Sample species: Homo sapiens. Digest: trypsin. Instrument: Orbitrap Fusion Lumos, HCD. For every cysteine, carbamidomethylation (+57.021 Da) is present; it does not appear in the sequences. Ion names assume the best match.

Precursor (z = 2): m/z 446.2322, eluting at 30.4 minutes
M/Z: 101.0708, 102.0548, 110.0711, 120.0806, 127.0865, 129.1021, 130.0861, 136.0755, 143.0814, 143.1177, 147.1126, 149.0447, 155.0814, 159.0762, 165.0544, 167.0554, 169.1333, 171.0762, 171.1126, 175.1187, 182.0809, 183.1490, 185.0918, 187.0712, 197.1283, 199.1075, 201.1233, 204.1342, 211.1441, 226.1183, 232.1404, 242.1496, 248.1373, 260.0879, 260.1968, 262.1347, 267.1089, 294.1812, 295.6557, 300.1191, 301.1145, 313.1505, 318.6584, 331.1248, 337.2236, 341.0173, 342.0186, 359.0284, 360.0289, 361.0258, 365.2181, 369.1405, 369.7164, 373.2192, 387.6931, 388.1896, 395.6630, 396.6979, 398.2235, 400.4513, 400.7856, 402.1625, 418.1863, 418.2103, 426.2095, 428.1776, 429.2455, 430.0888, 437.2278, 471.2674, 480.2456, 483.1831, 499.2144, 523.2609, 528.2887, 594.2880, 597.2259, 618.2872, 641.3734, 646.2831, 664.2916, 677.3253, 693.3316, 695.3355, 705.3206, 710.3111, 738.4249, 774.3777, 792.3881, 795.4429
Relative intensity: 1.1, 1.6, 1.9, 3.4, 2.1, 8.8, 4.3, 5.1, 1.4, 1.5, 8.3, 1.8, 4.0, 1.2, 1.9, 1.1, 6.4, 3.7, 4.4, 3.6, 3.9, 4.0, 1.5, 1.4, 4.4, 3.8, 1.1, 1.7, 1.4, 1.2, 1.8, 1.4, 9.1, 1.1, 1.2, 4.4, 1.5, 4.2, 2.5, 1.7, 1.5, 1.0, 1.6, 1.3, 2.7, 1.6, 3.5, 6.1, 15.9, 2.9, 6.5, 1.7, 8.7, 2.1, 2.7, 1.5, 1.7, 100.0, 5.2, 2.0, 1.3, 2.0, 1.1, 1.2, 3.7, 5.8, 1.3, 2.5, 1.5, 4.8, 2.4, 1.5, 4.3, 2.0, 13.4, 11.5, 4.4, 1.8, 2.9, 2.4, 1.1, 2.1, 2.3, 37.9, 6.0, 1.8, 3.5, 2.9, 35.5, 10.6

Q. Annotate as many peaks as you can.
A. {"y1 +K": 147.11, "y2 +F": 294.18, "y3 +A": 365.22, "y4 +D": 480.25, "y5 +N": 594.29, "y6 +T": 695.34, "y7 +P": 792.39, "y7^2+": 396.70, "b2 +VP": 197.13, "y1-H2O": 129.10, "y1-NH3": 130.09, "y6-H2O": 677.33, "y7-H2O": 774.38, "y7-H2O^2+": 387.69, "a2": 169.13, "precursor-H2O^2+": 437.23, "int DA-CO": 159.08, "int PT-CO": 171.11, "int DA": 187.07, "int PT": 199.11, "int NDA": 301.11, "int PTN": 313.15, "int TND": 331.12, "int TNDA": 402.16, "int PTND": 428.18, "int PTNDA": 499.21, "int PTNDAF": 646.28, "imm. F": 120.08}

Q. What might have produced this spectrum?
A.
1. VPTNDAFK - very high, 99%

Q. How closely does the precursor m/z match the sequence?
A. The theoretical value, m/z 446.2322, yields a relative error of +0.1 ppm.

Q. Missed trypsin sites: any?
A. The peptide contains none.